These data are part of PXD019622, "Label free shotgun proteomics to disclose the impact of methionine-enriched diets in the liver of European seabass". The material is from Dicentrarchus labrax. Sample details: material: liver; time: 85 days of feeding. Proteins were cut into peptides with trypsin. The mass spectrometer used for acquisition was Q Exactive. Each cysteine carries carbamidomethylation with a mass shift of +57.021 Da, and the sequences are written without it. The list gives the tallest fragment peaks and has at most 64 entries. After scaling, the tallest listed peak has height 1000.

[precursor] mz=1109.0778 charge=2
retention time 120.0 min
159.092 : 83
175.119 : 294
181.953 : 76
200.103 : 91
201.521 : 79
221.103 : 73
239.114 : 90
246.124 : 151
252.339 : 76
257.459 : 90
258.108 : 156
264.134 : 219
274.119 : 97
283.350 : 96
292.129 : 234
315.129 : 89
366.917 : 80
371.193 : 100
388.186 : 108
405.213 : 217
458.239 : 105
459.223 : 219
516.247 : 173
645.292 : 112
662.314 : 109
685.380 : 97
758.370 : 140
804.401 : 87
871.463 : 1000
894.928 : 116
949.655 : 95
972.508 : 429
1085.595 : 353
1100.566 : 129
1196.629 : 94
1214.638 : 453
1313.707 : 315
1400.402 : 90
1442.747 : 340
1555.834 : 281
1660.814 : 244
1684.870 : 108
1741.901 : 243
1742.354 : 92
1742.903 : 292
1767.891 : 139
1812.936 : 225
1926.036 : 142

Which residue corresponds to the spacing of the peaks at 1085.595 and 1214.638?
The peaks are 129.043 apart, matching glutamate (E) with residue mass 129.043.

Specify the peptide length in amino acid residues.
It contains 20 residues.

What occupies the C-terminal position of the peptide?
Arginine, symbol R.

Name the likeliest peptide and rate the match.
QYLAGELEVELTPQGTLAER
Match confidence: secure, 99%

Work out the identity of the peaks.
y(1)	175.119
int AGE	258.108
a(2)	264.134
b(2)-H2O	274.119
b(2)	292.129
int LAGE	371.193
b(3)-NH3	388.186
b(3)	405.213
b(4)-H2O	458.239
b(4)-NH3	459.223
b(5)-NH3	516.247
b(6)-NH3	645.292
b(6)	662.314
b(7)-NH3	758.370
y(8)	871.463
y(9)	972.508
y(10)	1085.595
prec-NH3^2	1100.566
y(11)-H2O	1196.629
y(11)	1214.638
y(12)	1313.707
y(13)	1442.747
y(14)	1555.834
y(15)	1684.870
y(16)	1741.901
y(16)+i	1742.903
y(17)	1812.936

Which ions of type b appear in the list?
b2, b3 and b6.

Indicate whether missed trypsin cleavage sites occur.
None present.

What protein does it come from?
Succinyl-CoA:3-ketoacid-coenzyme A transferase (oxct1a, A0A8C4H571), residues 137 to 156.